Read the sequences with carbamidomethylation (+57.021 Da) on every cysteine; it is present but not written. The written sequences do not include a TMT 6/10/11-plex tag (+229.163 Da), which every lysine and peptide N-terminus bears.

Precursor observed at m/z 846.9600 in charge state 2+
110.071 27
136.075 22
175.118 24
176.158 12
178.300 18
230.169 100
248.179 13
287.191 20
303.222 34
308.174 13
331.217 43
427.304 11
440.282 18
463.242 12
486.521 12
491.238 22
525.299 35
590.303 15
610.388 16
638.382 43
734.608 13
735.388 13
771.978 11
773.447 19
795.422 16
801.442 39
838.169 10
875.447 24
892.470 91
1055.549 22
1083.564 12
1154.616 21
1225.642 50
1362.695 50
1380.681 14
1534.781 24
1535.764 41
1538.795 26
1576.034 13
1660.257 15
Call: THGLYPGQAHVQR (0.99)
Molecular formula: C72[13C]4H118N23[15N]O20 | Monoisotopic mass: 1691.9059 Da | Intensity explained: 73% | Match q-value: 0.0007 | Protein match: V-type proton ATPase 116 kDa subunit a 2 (Atp6v0a2, P15920) | Residues: 638-650 | Neutral mass: 1691.905 Da
Fragment ions: 110.071 [immonium H]; 136.075 [immonium Y]; 175.118 [y(1)]; 230.169 [cleaved tag]; 303.222 [a(1)]; 308.174 [internal HGL]; 331.217 [b(1)]; 440.282 [a(2)]; 491.238 [internal PGQAH]; 525.299 [b(3)]; 590.303 [internal PGQAHV]; 610.388 [a(4)]; 638.382 [b(4)]; 773.447 [a(5)]; 795.422 [y(7)]; 801.442 [b(5)]; 875.447 [y(8)-NH3]; 892.470 [y(8)]; 1055.549 [y(9)]; 1083.564 [b(8)]; 1154.616 [b(9)]; 1225.642 [y(11)]; 1362.695 [y(12)]

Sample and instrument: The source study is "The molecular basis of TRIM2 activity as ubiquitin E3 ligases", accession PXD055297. Species listed for the study: Homo sapiens and Mus musculus. The digesting enzyme was trypsin. Fragmented using HCD.